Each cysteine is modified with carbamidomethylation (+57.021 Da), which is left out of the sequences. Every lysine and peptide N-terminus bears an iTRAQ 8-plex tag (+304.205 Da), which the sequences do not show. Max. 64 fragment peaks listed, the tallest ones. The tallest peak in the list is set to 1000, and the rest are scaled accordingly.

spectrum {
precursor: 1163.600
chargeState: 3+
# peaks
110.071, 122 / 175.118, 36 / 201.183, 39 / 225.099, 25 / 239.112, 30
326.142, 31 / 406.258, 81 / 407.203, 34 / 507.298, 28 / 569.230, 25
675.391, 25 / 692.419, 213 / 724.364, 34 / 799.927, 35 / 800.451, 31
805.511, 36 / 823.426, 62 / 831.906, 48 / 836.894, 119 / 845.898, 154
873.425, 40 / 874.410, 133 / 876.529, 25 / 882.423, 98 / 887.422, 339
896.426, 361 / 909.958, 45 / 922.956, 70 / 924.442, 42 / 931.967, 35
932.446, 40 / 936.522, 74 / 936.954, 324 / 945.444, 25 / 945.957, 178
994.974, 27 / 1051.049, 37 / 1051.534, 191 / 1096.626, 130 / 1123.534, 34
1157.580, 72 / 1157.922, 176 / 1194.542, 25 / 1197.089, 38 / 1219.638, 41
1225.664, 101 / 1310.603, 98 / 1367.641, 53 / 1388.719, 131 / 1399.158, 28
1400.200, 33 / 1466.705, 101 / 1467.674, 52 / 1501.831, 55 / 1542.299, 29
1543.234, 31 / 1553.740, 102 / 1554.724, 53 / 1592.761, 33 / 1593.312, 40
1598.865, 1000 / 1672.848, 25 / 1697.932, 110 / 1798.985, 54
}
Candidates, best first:
1. TTGCVLDSGDGVSHTVPIYEGYALPHAVIR (confidence 0.99)
Modifications: only the fixed ones
Elemental formula: C147[13C]7H242N41[15N]O48S
Intensity explained: 80%
Cleavages seen: 21 of 29
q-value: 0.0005
Precursor neutral mass: 3487.778 Da
Order not shown by the fragments: G3-C4, S8-D10, G21-Y22, P25-I29
Peak assignments: 110.071: immonium H, 175.118: y1, 225.099: internal-SH, 239.112: internal-HT, 406.258: b1, 507.298: b2, 675.391: y6-NH3, 692.419: y6, 724.364: b4, 799.927: y14^2, 805.511: y7, 823.426: b5, 836.894: b14-H2O^2, 845.898: b14^2, 876.529: y8, 887.422: b15-H2O^2, 896.426: b15^2, 936.522: b6, 936.954: b16-H2O^2, 945.957: b16^2, 1051.534: b7, 1096.626: y10, 1157.580: precursor-H2O^3, 1157.922: precursor-NH3^3, 1197.089: b20^2, 1219.638: y23^2, 1225.664: y11, 1310.603: b10, 1367.641: b11, 1388.719: y12, 1466.705: b12, 1501.831: y13, 1553.740: b13, 1598.865: y14, 1697.932: y15, 1798.985: y16

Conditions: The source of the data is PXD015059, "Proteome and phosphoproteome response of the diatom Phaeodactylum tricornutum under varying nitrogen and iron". The sample derives from Phaeodactylum tricornutum. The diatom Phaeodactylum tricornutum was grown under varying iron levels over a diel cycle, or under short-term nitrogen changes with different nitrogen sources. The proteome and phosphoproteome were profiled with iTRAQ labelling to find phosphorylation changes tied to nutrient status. Proteins were subjected to digestion with trypsin. These spectra were measured on LTQ Orbitrap Velos.